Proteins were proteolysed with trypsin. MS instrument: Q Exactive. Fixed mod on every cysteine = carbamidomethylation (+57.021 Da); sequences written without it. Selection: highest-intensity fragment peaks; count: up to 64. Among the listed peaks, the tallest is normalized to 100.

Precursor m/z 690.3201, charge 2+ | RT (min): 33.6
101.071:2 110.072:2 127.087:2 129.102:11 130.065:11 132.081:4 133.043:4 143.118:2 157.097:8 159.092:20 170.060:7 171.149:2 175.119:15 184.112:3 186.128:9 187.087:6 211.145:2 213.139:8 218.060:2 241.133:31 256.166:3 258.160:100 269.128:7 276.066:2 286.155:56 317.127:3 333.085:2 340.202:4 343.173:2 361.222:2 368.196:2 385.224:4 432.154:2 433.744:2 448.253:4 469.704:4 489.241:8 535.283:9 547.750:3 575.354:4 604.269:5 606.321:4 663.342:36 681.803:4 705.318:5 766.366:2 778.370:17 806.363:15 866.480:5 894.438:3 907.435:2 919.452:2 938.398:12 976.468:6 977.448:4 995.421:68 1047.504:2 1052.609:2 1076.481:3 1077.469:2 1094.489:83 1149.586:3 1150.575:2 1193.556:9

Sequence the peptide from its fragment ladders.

The precursor at m/z 690.3201, charge 2+, has a neutral mass of 1378.626 Da.

Series: y; read from: C-terminus; start: water plus a proton (19.018):
y1 175.119: +156.101 = R
y3 361.222: +186.103 = a gap that may be S + V (this step gives no order)
y4 448.253: +87.031 = S
y5 535.283: +87.030 = S
y6 606.321: +71.038 = A
y7 663.342: +57.021 = G
y8 778.370: +115.028 = D
y9 938.398: +160.028 = C(+57.02)
y10 995.421: +57.023 = G
y11 1094.489: +99.068 = V
y12 1193.556: +99.067 = V
From: last y ion; to: whole peptide (MH+); difference: 186.08 = W

b ladder, starting at 1.007 for a proton, read from the N-terminus:
b2 286.155: +285.148 = a gap that may be E + R, or V + W (this step gives no order)
b3 385.224: +99.069 = V

From these steps alone: WVVGCDGASS(186.103 Da)R.

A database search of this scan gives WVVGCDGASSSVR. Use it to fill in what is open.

186.103 Da is SV, whose residues add up to 186.100.
The peptide's calculated mass is 1378.630 Da.

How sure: confident
Peak labels:
  133.043 imm(C(cam))
  159.092 imm(W)
  175.119 y1
  218.060 internal GC
  258.160 a2
  276.066 internal CD
  286.155 b2
  317.127 internal VGC
  333.085 internal GCD
  361.222 y3
  385.224 b3
  432.154 internal VGCD
  448.253 y4
  469.704 y9++
  535.283 y5
  547.750 y11++
  606.321 y6
  663.342 y7
  681.803 prec-NH3++
  778.370 y8
  938.398 y9
  995.421 y10
  1076.481 y11-H2O
  1077.469 y11-NH3
  1094.489 y11
  1193.556 y12
Probably mixed in: GVVPFHGAQQAGITTDAQDR, charge 3, m/z 690.01; its peaks: b2 157.097, b3 256.166, y4 489.241, y5 604.269, y6 705.318, y7 806.363, y8 919.452, y9 976.468, y10 1047.504, b12 1149.586